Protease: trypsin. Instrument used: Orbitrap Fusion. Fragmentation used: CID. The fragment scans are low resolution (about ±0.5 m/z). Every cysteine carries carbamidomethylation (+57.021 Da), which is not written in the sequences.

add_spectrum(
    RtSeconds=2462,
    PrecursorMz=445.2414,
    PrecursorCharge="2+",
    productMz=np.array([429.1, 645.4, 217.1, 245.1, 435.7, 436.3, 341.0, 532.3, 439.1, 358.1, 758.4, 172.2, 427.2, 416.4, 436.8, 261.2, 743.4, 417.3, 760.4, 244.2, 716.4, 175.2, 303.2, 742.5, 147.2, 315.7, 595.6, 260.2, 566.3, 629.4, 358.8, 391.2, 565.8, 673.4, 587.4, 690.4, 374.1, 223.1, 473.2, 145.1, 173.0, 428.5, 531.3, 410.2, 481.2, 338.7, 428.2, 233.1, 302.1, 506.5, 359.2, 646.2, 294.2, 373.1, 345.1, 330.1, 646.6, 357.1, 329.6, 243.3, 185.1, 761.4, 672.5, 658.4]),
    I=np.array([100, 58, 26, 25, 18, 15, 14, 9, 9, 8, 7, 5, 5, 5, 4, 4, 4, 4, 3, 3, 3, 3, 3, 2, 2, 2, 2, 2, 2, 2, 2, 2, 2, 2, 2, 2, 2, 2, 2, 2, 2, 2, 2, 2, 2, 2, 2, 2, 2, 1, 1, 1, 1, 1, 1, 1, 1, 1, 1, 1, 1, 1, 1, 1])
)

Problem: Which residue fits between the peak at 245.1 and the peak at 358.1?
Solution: A residue mass of 113.1, that of leucine or isoleucine (L/I), matches the observed gap of 113.0.

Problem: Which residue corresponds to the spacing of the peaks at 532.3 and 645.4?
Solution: A gap of 113.1 fits leucine or isoleucine (L/I), residue mass 113.1.

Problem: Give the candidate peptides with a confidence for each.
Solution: MLIDQAAK
Confidence: confident
Could also be: none close

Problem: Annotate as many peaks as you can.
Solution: 645.4 = y6 | 217.1 = a2 | 245.1 = b2 | 436.3 = prec-18^2+ | 532.3 = y5 | 358.1 = b3 | 758.4 = y7 | 743.4 = b7 | 147.2 = y1

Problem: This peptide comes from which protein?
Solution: PCI domain-containing protein (AB1Y20_010782, A0AB34IPH6), residues 88 to 95.

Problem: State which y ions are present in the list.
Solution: y1, y5, y6 and y7.